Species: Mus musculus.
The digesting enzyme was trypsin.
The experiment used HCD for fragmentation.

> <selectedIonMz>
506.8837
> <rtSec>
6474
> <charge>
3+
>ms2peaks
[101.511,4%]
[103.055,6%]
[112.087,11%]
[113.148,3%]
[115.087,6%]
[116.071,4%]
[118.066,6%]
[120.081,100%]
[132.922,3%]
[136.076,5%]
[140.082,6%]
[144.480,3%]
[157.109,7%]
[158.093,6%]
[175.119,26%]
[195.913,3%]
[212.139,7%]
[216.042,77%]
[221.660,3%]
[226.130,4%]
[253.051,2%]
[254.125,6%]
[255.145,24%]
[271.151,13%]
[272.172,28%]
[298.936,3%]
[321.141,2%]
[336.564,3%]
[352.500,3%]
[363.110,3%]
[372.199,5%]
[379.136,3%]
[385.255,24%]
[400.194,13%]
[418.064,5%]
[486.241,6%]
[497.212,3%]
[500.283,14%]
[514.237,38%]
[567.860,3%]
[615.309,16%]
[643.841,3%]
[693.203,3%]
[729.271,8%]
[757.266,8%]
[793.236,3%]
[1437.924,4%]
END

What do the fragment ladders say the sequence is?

The 3+ precursor at m/z 506.8837 corresponds to a neutral mass of 1517.629 Da.

For the y series, read from the C-terminus and start from water plus a proton (19.018):
y1 175.119: +156.101 = R
y2 272.172: +97.053 = P
y3 385.255: +113.083 = L/I
y4 500.283: +115.028 = D
y5 615.309: +115.026 = D
How far from the last y ion to MH+? 903.33 = a stretch of undetermined residues

For the b series, read from the N-terminus and start from a proton (1.007):
b2 271.151: +270.144 = a gap that fits N + R (order open)
b3 400.194: +129.043 = E
b4 514.237: +114.043 = N
b5 757.266: +243.029 = Y(+79.97)

Joining the ladders at b 757.266 and y 615.309: 147.07 = F

From these steps alone: (270.144 Da)ENY(+79.97)FDDLPR. Mass does not tell L from I, so L stands for either.

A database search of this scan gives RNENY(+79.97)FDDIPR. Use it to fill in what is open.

270.144: RN, 270.144 by calculation
Peptide mass: 1517.630 Da (calculated).

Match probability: 0.99
Fragment annotation: {"immonium R-NH3": 112.087, "immonium F": 120.081, "immonium Y": 136.076, "y1-H2O": 157.109, "y1-NH3": 158.093, "y1": 175.119, "immonium Y(ph)": 216.042, "b2-NH3": 254.125, "y2-NH3": 255.145, "b2": 271.151, "y2": 272.172, "a3": 372.199, "b5++": 379.136, "y3": 385.255, "b3": 400.194, "a4": 486.241, "b4-NH3": 497.212, "y4": 500.283, "b4": 514.237, "y5": 615.309, "a5": 729.271, "b5": 757.266}